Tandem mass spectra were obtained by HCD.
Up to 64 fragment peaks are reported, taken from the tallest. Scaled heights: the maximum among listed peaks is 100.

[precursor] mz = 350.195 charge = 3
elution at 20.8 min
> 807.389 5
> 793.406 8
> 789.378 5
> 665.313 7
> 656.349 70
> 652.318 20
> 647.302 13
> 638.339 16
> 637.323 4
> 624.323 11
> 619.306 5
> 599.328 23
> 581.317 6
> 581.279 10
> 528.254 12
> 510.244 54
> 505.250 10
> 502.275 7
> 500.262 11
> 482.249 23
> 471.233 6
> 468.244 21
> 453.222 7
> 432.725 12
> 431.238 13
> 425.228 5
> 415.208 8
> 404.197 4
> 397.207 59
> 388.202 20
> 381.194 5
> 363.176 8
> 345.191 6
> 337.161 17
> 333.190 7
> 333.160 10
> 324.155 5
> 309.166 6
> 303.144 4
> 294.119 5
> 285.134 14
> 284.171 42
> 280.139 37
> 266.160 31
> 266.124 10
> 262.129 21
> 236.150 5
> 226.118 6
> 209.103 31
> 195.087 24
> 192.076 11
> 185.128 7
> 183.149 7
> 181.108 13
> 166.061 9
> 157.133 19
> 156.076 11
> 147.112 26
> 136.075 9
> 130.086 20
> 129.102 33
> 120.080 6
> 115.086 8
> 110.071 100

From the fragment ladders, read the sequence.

The precursor m/z of 350.195 at charge 3+ translates to a neutral mass of 1047.563 Da.

y series | from C-terminus | start H2O + H+ (19.018):
y1 147.112: +128.094 = K
y2 284.171: +137.059 = H
y3 431.238: +147.067 = F
y4 502.275: +71.037 = A
y5 599.328: +97.053 = P
y6 656.349: +57.021 = G
y7 793.406: +137.057 = H
Beyond the last y ion, up to the whole peptide (MH+): 255.16 = a gap that fits R + V (order open)

Result: [255.16]HGPAFHK, incomplete where a mass is shown.

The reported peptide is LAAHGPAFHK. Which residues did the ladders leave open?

- LAA: calculated 255.158, observed 255.16
The peptide's calculated mass is 1047.561 Da.

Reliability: 99%
Assignments:
immonium H: 110.071
y(6): 656.349
y(7)++: 397.207
y(2): 284.171
internal-AAH: 280.139
y(1)-H2O: 129.102
y(2)-H2O: 266.160
internal-AH: 209.103
y(1): 147.112
internal-HG: 195.087
y(5): 599.328
y(9)++: 468.244
y(1)-NH3: 130.086
a(2): 157.133
internal-AAHG: 337.161
internal-FH: 285.134
y(3): 431.238
internal-AH-CO: 181.108
y(8)++: 432.725
internal-AHG: 266.124
internal-AHGP: 363.176
y(7): 793.406
y(4): 502.275
b(2): 185.128
internal-PAFH: 453.222
immonium F: 120.080
internal-GPA: 226.118